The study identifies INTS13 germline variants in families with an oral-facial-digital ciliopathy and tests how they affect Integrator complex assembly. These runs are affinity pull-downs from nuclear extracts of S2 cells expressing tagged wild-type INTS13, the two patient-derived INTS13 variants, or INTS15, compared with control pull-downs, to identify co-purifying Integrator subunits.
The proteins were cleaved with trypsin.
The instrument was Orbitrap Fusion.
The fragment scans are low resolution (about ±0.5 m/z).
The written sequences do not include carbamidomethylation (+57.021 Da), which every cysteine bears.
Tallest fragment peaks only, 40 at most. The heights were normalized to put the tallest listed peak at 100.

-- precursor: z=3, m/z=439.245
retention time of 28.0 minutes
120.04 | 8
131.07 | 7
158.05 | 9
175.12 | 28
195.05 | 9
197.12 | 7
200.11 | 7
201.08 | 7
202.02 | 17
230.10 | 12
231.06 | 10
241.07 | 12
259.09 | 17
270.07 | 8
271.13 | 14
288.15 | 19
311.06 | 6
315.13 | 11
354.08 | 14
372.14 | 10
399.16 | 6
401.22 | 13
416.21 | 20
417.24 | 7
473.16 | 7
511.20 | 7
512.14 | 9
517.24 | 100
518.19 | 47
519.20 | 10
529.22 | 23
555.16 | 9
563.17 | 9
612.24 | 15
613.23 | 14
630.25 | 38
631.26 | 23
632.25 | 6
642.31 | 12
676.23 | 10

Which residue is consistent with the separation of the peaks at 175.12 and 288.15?
The gap comes to 113.03. The residue that fits is leucine or isoleucine (L/I), residue mass 113.08.

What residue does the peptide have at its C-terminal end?
Arginine, written R.

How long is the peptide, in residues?
Length: 11 residues.

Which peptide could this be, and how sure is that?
{"EELSNILTQLR": "firm, 99%"}

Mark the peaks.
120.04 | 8 none
131.07 | 7 none
158.05 | 9 y1-NH3
175.12 | 28 y1
195.05 | 9 none
197.12 | 7 none
200.11 | 7 none
201.08 | 7 none
202.02 | 17 none
230.10 | 12 none
231.06 | 10 none
241.07 | 12 b2-H2O
259.09 | 17 b2
270.07 | 8 y2-H2O
271.13 | 14 y2-NH3
288.15 | 19 y2
311.06 | 6 none
315.13 | 11 none
354.08 | 14 b3-H2O
372.14 | 10 b3
399.16 | 6 y3-NH3
401.22 | 13 none
416.21 | 20 y3
417.24 | 7 y3 iso1
473.16 | 7 none
511.20 | 7 none
512.14 | 9 none
517.24 | 100 y4
518.19 | 47 y4 iso1
519.20 | 10 none
529.22 | 23 y9++
555.16 | 9 b5-H2O
563.17 | 9 none
612.24 | 15 none
613.23 | 14 none
630.25 | 38 y5
631.26 | 23 none
632.25 | 6 none
642.31 | 12 none
676.23 | 10 none

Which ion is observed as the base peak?
m/z 517.24: y4, the last 4 residues (TQLR), charge 1+.

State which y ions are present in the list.
y1, y2, y3, y4, y5 and y9.